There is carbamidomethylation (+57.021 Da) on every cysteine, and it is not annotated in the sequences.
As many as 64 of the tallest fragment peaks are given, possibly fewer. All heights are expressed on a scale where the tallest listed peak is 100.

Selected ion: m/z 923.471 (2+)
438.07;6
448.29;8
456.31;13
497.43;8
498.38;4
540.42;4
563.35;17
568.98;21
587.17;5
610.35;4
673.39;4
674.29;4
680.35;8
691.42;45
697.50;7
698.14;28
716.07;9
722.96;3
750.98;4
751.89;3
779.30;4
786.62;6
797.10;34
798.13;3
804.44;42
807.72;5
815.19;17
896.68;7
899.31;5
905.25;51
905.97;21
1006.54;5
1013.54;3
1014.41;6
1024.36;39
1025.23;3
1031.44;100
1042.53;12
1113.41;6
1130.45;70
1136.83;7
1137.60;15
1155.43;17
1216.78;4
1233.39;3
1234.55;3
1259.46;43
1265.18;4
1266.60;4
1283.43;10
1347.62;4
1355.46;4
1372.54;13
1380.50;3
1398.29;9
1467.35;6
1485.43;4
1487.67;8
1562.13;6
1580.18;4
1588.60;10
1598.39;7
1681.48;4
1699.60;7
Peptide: EQTDLEVNLLQDSLTK
Assignment confidence: high, 99%
Cleavages seen: 12 of 15 | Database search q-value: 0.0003 | Precursor neutral mass: 1844.927 Da | Order not shown by the fragments: E1-Q2, N8-L9, L14-T15
Peak labels:
448.29,y4
563.35,y5
691.42,y6
804.44,y7
1031.44,y9
1130.45,y10
1259.46,y11
1372.54,y12
1487.67,y13
1588.60,y14
587.17,b5
716.07,b6
815.19,b7
1042.53,b9
1155.43,b10
1283.43,b11
1398.29,b12
1485.43,b13
1699.60,b15
899.31,y8-H2O
1013.54,y9-H2O
1113.41,y10-NH3
1355.46,y12-NH3
568.98,b5-H2O
698.14,b6-H2O
797.10,b7-H2O
1024.36,b9-H2O
1137.60,b10-H2O
1266.60,b11-NH3
1380.50,b12-H2O

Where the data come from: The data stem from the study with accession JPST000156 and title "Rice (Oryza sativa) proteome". This one is from Oryza sativa. Proteins were subjected to digestion with trypsin. Mass spectrometer used: LTQ Orbitrap. MS2 resolution: low (0.5 m/z tolerance).